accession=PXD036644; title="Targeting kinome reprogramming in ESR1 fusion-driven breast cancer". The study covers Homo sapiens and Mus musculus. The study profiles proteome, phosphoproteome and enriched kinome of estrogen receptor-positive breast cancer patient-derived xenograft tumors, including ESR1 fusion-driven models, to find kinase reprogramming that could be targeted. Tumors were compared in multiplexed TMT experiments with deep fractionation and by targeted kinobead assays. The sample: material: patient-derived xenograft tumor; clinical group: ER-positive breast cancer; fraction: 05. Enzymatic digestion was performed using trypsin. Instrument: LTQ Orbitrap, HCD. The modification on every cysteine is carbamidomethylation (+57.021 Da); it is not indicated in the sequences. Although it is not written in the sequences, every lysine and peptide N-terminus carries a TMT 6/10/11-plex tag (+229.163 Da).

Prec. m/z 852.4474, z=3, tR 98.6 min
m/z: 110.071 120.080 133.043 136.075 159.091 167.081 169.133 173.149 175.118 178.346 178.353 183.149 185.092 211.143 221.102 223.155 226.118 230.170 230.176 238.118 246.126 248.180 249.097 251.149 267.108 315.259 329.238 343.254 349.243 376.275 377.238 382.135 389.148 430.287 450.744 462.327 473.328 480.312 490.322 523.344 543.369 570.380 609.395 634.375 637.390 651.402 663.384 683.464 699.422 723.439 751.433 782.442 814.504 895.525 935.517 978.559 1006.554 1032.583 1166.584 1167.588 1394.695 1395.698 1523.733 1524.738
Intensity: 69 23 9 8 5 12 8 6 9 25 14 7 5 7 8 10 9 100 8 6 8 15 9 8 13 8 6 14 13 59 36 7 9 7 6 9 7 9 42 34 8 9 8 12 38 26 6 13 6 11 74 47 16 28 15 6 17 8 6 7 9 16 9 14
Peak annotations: 110.071 imm. H | 120.080 imm. F | 133.043 imm. C(cam) | 167.081 internal PS-H2O | 185.092 internal PS | 223.155 internal HL-CO | 230.170 intact tag | 249.097 internal EH-H2O | 251.149 internal HL | 267.108 internal EH | 349.243 a1 | 376.275 y1 | 377.238 b1 | 382.135 internal DEH | 389.148 internal CLD | 462.327 a2 | 490.322 b2 | 523.344 y2 | 609.395 a3 | 634.375 y3-NH3 | 637.390 b3 | 651.402 y3 | 723.439 a4 | 751.433 b4 | 782.442 y4 | 895.525 y5 | 935.517 b6 | 978.559 a7 | 1006.554 b7 | 1032.583 y6 | 1166.584 b8 | 1167.588 b8 13C | 1394.695 b10 | 1523.733 b11 | 1524.738 b11 13C
Putative peptide: FLFNPSACLDEHLMQFK (confidence 90%)
Modifications: only the fixed ones | Chemical formula: C112[13C]8H181N25[15N]2O30S2 | Precursor mass error: +3.3 ppm | Matched intensity: 74% | Neutral mass: 2554.320 Da | Order not fixed by the main ion series: P5-S6, L9-D10